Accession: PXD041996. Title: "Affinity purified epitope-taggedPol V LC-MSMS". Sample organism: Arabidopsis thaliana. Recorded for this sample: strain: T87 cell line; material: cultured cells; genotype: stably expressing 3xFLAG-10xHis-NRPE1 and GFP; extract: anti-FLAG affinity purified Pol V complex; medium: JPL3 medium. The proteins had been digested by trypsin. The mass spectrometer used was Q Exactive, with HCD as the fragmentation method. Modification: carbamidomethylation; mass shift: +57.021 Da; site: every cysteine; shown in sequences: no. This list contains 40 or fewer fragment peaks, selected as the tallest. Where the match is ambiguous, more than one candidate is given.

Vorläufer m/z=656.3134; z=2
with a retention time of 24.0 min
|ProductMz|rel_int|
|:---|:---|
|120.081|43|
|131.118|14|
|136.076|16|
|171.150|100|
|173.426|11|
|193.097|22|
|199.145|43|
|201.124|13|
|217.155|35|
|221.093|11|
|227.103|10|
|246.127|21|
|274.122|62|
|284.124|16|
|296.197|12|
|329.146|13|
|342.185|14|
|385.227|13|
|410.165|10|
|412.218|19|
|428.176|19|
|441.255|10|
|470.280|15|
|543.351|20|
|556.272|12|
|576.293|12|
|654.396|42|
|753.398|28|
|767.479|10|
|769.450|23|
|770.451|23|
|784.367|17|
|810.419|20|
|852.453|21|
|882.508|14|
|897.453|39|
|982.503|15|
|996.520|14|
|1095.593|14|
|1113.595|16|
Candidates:
#1 QAMEYLLQCR (0.60)
#2 MPSGEFSRICK (0.05)
Neutral mass: 1310.612 Da
Peak labels for the first candidate: 136.076 immonium Y | 576.293 y4 | 852.453 y6